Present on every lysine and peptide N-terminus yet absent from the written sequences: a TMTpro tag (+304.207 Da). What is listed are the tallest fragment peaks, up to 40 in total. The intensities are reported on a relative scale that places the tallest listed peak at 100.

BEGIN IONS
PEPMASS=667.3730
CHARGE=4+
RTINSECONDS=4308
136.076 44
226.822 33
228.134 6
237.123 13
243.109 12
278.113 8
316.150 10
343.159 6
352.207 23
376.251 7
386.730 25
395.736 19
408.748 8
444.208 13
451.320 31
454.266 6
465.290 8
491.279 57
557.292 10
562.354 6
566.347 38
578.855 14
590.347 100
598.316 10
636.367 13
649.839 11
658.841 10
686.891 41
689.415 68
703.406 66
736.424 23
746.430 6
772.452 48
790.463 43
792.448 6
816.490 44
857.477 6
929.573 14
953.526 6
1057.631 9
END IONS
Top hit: ADVVTYNQVTDVQILHDK (99%)
Formula: C106[13C]14H194N26[15N]4O37
Monoisotopic mass: 2665.4572 Da
Neutral mass: 2665.463 Da
Peak assignments: {"imm. Y": 136.076, "QV internal": 228.134, "NQ internal": 243.109, "YN internal": 278.113, "VTD internal": 316.150, "DVQ internal": 343.159, "y3++": 352.207, "b1": 376.251, "y4++": 408.748, "QVTD internal": 444.208, "y1": 451.320, "y5++": 465.290, "b2": 491.279, "a3": 562.354, "y2": 566.347, "y7++": 578.855, "b3": 590.347, "y8++": 636.367, "y9++": 686.891, "b4": 689.415, "y3": 703.406, "y10++": 736.424, "b5-H2O": 772.452, "b5": 790.463, "y4": 816.490, "y12++": 857.477, "y5": 929.573, "b6": 953.526, "y6": 1057.631}

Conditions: Peptides were produced with trypsin as the protease. Mass spectrometer used: Orbitrap Fusion Lumos.